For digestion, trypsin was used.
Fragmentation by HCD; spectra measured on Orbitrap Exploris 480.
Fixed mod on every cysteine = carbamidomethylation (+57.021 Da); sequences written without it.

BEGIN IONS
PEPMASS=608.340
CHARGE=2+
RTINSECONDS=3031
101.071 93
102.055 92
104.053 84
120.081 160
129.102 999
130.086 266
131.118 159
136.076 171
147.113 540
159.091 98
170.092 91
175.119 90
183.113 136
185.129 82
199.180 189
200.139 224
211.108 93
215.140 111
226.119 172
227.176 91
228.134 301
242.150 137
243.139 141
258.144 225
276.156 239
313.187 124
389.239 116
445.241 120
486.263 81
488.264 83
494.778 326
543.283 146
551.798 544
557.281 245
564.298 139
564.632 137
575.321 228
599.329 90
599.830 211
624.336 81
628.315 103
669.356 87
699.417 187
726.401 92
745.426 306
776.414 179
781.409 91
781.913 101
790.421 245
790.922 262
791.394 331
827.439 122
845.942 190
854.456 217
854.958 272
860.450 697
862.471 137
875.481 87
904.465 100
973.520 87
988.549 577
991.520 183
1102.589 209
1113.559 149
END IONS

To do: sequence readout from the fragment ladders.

For precursor m/z 608.340 and charge 2+: neutral mass 1214.665 Da.

From a start of water plus a proton (19.018), the y ions read from the C-terminal end:
y1 147.113: +128.095 = K
y2 276.156: +129.043 = E
y3 389.239: +113.083 = L/I
y4 575.321: +186.082 = W
y6 745.426: +170.105 = maybe A + V, or G + L/I; order not shown
y7 860.450: +115.024 = D
y8 988.549: +128.099 = K
y9 1102.589: +114.040 = N
Gap from the last y ion to MH+: 113.08 = L/I

Series: b; read from: N-terminus; start: a proton (1.007):
b2 228.134: +227.127 = maybe A + R, or L/I + N, or Q + V; order not shown
b(n) 827.439: +599.305 = an unread stretch
Last b ion to MH+ minus water: 370.22 = an unread stretch

From these steps alone: LNKD(170.105 Da)WLEK. Leu and Ile weigh the same, so both are written L.

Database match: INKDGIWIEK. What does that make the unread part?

170.105 Da is GI, whose residues add up to 170.106.
Total: 1214.666 Da calculated, 1214.665 Da from the precursor.

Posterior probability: 99%
Assigned peaks:
129.10 y1-H2O
860.45 y7
988.55 y8
551.80 y9²⁺
147.11 y1
494.78 y8²⁺
745.43 y6
228.13 b2
130.09 y1-NH3
276.16 y2
575.32 y4
258.14 y2-H2O
200.14 a2
599.83 parent-NH3²⁺
1102.59 y9
543.28 y9-NH3²⁺
827.44 b7
389.24 y3
159.09 W immonium
211.11 b2-NH3
102.06 E immonium
599.33 parent-H2O²⁺
486.26 y8-NH3²⁺
624.34 b6-NH3